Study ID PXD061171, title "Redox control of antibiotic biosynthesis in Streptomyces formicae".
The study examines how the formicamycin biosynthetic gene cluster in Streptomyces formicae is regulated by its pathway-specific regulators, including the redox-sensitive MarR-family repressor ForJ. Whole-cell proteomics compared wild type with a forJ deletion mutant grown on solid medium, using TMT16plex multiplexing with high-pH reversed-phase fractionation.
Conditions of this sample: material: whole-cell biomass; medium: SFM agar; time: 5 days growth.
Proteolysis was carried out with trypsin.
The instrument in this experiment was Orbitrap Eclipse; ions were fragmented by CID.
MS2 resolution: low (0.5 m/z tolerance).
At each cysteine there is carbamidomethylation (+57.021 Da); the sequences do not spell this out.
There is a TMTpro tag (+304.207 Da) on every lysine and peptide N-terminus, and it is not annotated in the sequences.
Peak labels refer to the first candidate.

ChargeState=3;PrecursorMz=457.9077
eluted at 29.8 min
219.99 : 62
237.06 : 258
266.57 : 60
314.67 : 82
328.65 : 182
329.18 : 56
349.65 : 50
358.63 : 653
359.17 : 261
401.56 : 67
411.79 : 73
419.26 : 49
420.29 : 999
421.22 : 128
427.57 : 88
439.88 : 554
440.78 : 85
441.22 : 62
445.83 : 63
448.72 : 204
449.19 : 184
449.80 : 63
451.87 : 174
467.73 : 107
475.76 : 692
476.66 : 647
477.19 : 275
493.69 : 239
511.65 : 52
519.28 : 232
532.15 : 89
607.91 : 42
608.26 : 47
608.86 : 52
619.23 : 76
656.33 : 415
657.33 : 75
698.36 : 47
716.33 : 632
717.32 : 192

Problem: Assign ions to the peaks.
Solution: y4 at 532.15; y4 2+ at 266.57; y5 +S at 619.23; y6 +P at 716.33; y6 2+ at 358.63; y7 2+ +H at 427.57; y8 2+ +V at 477.19; b1 +D at 420.29; b2 +V at 519.28; b3 +H at 656.33; b3 2+ at 328.65; y6-H2O 2+ at 349.65; y8-H2O 2+ at 467.73; b5-H2O 2+ at 411.79; p-H2O 3+ at 451.87; b1 M+1 at 421.22; b3 M+1 at 657.33; y6 M+1 at 717.32

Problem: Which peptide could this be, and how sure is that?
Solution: DVHPSHYGR (confident, 99%)